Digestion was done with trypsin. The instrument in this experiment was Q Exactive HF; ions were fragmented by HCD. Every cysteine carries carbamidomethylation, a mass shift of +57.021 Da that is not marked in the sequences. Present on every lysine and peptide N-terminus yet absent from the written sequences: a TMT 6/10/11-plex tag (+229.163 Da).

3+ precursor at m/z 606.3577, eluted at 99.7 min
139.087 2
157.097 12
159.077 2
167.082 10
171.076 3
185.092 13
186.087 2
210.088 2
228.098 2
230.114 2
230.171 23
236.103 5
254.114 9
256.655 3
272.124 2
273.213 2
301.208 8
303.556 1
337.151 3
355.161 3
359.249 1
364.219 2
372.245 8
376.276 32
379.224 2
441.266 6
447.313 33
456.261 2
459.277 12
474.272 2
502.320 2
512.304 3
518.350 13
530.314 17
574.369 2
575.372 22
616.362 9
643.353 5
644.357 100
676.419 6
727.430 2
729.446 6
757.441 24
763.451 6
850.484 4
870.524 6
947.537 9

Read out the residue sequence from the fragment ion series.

A precursor at m/z 606.3577 with charge 3+ means a neutral mass of 1816.051 Da.

Series: y; read from: C-terminus; start: water plus a proton (19.018):
y1 376.276: +357.258 = K(+229.16)
y2 447.313: +71.037 = A
y3 518.350: +71.037 = A
y4 575.372: +57.022 = G
y5 676.419: +101.047 = T
y6 763.451: +87.032 = S
y7 850.484: +87.033 = S
y8 947.537: +97.053 = P
Gap between the last y ion and the whole peptide (MH+): 869.52 = a gap, left open

The b series goes from the N-terminus, and its starting value is a proton (1.007):
b1 301.208: +300.201 = A with the terminal +229.16
b2 372.245: +71.037 = A
b3 459.277: +87.032 = S
b4 530.314: +71.037 = A
b5 644.357: +114.043 = N
b6 757.441: +113.084 = L/I
b7 870.524: +113.083 = L/I

The matching peptide is AASANIIPSSTGAAK; 1816.046 Da is its calculated mass. Note that the steps do not separate L from I.

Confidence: very strong
Marked peaks: {"int(PS-CO)": 157.097, "int(AS)": 159.077, "int(PS-H2O)": 167.082, "int(PS)": 185.092, "int(AN)": 186.087, "int(ASA)": 230.114, "intact tag": 230.171, "int(PSS-H2O)": 254.114, "int(PSS)": 272.124, "a1+": 273.213, "b1+": 301.208, "y1-NH3+": 359.249, "b2+": 372.245, "y1+": 376.276, "b3-H2O+": 441.266, "y2+": 447.313, "b3+": 459.277, "y8++": 474.272, "a4+": 502.320, "b4-H2O+": 512.304, "y3+": 518.350, "b4+": 530.314, "y4+": 575.372, "a5+": 616.362, "b5+": 644.357, "y5+": 676.419, "a6+": 729.446, "b6+": 757.441, "y6+": 763.451, "y7+": 850.484, "b7+": 870.524, "y8+": 947.537}